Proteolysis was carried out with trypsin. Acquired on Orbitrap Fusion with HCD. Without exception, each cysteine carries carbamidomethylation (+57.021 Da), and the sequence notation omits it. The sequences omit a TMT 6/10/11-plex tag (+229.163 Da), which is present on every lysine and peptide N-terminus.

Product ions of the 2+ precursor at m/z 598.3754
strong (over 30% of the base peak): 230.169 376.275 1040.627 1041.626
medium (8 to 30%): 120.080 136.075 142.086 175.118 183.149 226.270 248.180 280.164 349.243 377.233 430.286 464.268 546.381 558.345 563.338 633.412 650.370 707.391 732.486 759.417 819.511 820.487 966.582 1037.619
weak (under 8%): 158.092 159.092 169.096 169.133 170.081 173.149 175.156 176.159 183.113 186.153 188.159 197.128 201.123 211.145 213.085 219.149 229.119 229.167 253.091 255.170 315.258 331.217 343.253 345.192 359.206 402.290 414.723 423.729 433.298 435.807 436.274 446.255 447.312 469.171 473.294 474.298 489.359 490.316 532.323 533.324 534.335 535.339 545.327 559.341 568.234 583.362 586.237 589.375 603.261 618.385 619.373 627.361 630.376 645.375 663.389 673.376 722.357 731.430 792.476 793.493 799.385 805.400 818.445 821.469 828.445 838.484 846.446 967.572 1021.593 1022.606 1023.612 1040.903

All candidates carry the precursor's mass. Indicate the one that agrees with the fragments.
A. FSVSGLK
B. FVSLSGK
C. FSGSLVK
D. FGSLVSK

Candidate A, FSVSGLK. b and y ions matched: 11 for A, 7 for B, 6 for C and 4 for D.

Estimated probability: 0.99
Peaks accounted for:
120.080  imm(F)
230.169  intact tag
349.243  a1+
376.275  y1+
377.233  b1+
436.274  a2+
446.255  b2-H2O+
464.268  b2+
489.359  y2+
535.339  a3+
545.327  b3-H2O+
546.381  y3+
563.338  b3+
589.375  precursor-H2O++
633.412  y4+
650.370  b4+
707.391  b5+
732.486  y5+
819.511  y6+